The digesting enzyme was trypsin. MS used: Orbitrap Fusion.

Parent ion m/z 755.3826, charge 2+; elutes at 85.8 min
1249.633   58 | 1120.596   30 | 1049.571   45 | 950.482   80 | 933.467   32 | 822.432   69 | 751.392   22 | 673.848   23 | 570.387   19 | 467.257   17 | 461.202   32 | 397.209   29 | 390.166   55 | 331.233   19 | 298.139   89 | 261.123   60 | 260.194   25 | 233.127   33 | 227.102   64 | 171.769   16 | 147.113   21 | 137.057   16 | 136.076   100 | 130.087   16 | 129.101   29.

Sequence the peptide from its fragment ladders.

The neutral mass calculated from the precursor m/z 755.3826 and charge 2+ is 1508.751 Da.

Reading the y ions from the C-terminus, with water plus a proton (19.018) as the start:
y1 147.113: +128.095 = K
y2 260.194: +113.081 = L/I
y3 331.233: +71.039 = A
y? 751.392: +420.159 = unidentified residues
y? 822.432: +71.040 = A
y? 950.482: +128.050 = Q
y? 1120.596: +170.114 = a gap (could be A + V, or G + L/I, in either order)
y? 1249.633: +129.037 = E
From the final y ion to the whole peptide (MH+): 260.12 = a gap (could be L/I + M(+15.99), or P + Y, in either order)

The b series goes from the N-terminus, and its starting value is a proton (1.007):
b2 261.123: +260.116 = a gap (could be L/I + M(+15.99), or P + Y, in either order)
b3 390.166: +129.043 = E
b4 461.202: +71.036 = A

Between the cleavages of b 461.202 and y 950.482, by the precursor mass: 99.08 = V

So far the sequence reads [gap 260.116]EAVQA[gap 420.159]ALK, with masses in place of the unread parts. Read L as L or I.

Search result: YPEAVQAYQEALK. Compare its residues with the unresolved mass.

The gap of 260.116 is YP, calculated 260.116.
The gap of 420.159 is YQE, calculated 420.164.
The whole peptide comes to 1508.751 Da, against 1508.751 measured.

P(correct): 99%
Fragment assignments: y(1)-H2O 129.101, y(1)-NH3 130.087, imm Y 136.076, y(1) 147.113, int. PE 227.102, a(2) 233.127, y(2) 260.194, b(2) 261.123, int. PEA 298.139, y(3) 331.233, b(3) 390.166, int. PEAV 397.209, b(4) 461.202, y(12)²⁺ 673.848, y(6) 751.392, y(7) 822.432, y(8)-NH3 933.467, y(8) 950.482, y(9) 1049.571, y(10) 1120.596, y(11) 1249.633